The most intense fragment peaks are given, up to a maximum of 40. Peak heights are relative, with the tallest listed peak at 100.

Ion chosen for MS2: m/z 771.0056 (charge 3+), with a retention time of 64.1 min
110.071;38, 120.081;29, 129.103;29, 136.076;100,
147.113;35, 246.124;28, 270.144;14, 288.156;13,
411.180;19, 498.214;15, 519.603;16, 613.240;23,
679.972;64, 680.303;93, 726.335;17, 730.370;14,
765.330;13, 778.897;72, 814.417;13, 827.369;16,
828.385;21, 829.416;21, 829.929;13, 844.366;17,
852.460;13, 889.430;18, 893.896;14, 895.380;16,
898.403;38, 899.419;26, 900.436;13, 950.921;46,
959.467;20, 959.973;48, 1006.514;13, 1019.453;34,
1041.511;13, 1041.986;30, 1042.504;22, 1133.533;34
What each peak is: none made
First choice: none found

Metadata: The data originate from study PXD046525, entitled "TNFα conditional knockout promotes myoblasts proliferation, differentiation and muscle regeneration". Source organism: Mus musculus. Conditions of this sample: material: primary myoblasts; genotype: floxed control (Tnf flox); time: 2 days differentiation; extract: nuclear protein fraction. Proteins were subjected to digestion with trypsin. The spectra come from Orbitrap Exploris 480, and fragmentation was by HCD.